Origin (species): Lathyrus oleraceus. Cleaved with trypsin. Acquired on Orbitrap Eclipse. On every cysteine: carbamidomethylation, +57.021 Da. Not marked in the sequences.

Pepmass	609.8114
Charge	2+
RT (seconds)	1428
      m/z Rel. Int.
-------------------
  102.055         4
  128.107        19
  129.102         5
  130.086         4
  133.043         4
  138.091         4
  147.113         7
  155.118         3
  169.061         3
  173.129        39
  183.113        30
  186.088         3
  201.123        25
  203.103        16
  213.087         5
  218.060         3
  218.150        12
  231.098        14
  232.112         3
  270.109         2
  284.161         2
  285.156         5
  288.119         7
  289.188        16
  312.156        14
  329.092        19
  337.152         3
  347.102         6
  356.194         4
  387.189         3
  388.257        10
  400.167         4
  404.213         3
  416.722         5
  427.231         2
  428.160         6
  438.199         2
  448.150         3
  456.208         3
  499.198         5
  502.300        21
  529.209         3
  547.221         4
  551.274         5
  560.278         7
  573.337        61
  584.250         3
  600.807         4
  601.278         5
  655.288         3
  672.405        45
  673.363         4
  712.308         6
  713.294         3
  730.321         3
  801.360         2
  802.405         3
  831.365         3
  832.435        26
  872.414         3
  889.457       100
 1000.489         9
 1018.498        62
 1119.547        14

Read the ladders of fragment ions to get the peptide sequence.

Since the precursor at m/z 609.8114 has charge 2+, its neutral mass is 1217.608 Da.

y series, C-terminal end first, starting from the mass of water plus a proton (19.018):
y1 147.113: +128.095 = K
y2 218.150: +71.037 = A
y3 289.188: +71.038 = A
y4 388.257: +99.069 = V
y5 502.300: +114.043 = N
y6 573.337: +71.037 = A
y7 672.405: +99.068 = V
y8 832.435: +160.030 = C(+57.02)
y9 889.457: +57.022 = G
y10 1018.498: +129.041 = E
y11 1119.547: +101.049 = T
Intact peptide (MH+) less the final y ion: 99.07 = V

b series read N-terminus first; origin at a proton (1.007):
b2 201.123: +200.116 = tentatively L/I + S, or T + V, order unknown
b ion 387.189: +186.066 = tentatively W, or A + D, or E + G, order unknown
b ion 547.221: +160.032 = C(+57.02)
b ion 831.365: +284.144 = tentatively F + H, or Q + R, order unknown

Matched to VTEGCVANVAAK, 1217.607 Da calc.

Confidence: 99%
Peak annotations:
102.055 imm E
129.102 y1-H2O
130.086 y1-NH3
133.043 imm C(cam)
147.113 y1
173.129 a2
183.113 b2-H2O
186.088 int. AN
201.123 b2
203.103 int. TE-CO
213.087 int. TE-H2O
218.060 int. GC
218.150 y2
231.098 int. TE
270.109 int. TEG-H2O
285.156 int. VAN
288.119 int. TEG
289.188 y3
312.156 b3-H2O
329.092 int. EGC-H2O
347.102 int. EGC
356.194 int. ANVA
387.189 b4
388.257 y4
416.722 y8 2+
448.150 int. TEGC
502.300 y5
529.209 b5-H2O
547.221 b5
551.274 y11-H2O 2+
560.278 y11 2+
573.337 y6
600.807 precursor-H2O 2+
672.405 y7
831.365 b8
832.435 y8
889.457 y9
1000.489 y10-H2O
1018.498 y10
1119.547 y11